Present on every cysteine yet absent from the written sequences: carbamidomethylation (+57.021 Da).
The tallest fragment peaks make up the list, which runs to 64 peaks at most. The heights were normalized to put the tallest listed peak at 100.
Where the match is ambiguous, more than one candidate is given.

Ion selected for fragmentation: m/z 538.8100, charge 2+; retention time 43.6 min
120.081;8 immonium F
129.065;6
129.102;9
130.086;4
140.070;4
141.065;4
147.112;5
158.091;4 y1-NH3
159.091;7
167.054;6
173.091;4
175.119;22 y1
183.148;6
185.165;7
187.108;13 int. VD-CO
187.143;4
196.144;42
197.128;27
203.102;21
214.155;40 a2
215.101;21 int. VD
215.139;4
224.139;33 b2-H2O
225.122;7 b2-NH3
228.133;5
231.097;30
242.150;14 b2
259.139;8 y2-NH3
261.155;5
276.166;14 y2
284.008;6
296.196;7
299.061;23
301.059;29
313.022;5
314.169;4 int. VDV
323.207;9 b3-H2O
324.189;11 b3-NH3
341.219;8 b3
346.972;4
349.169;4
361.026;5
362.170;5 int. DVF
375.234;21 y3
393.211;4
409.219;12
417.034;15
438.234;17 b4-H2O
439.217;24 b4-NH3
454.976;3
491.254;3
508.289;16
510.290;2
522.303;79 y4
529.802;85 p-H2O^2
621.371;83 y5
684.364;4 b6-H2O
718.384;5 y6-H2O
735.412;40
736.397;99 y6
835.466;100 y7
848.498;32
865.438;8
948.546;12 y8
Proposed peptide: QLVDVFVTR (confidence 99%)
Modifications: none | Bonds covered: 8 of 8 | Residues the ladder does not order: none
Probably co-isolated: TEINLVSFR/2 at m/z 539.80, with b2 231.097, y3 409.219, y4 508.289, y6 735.412, y7 848.498

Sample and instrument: This sample is of Homo sapiens origin. Precursor fragmentation: HCD.